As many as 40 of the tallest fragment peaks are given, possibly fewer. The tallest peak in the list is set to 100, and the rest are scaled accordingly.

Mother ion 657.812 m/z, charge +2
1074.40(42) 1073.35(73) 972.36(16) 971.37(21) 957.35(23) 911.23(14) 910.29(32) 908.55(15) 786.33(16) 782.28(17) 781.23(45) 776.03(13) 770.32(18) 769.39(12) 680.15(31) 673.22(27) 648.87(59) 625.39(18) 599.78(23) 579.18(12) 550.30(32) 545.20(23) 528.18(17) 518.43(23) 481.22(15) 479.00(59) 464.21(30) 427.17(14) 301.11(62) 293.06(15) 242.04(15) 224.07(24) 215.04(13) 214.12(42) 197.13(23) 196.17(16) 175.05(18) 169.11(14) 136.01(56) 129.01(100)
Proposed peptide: QLYETTDTSTR
Estimated confidence: high
Alternative assignments: n/a
Mods: none | Elemental formula: C54H87N15O23 | Calculated mass: 1313.6099 Da | Backbone bonds with an ion: 7 of 10 | Residues the ladder does not order: Q1-L2, T8-T10
Fragment annotation: immonium Y = 136.01 | y1 = 175.05 | a2 = 214.12 | b2-H2O = 224.07 | b2 = 242.04 | y4 = 464.21 | y9-H2O(2+) = 528.18 | y5 = 579.18 | prec-H2O(2+) = 648.87 | y6 = 680.15 | y7 = 781.23 | y7 isotope = 782.28 | y8 = 910.29 | y8 isotope = 911.23 | y9 = 1073.35 | y9 isotope = 1074.40

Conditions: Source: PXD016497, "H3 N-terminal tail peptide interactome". The sample comes from Xenopus laevis. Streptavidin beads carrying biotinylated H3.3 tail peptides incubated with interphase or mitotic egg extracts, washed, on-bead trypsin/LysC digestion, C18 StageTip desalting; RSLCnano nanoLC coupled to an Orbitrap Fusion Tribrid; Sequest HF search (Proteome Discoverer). Conditions of this sample: material: egg extract; extract: biotinylated H3.3 N-terminal tail peptide pull-down, streptavidin beads. The proteins underwent trypsin digestion. Fragmentation | HCD. Fragments were measured at unit resolution, so match them within 0.5 m/z.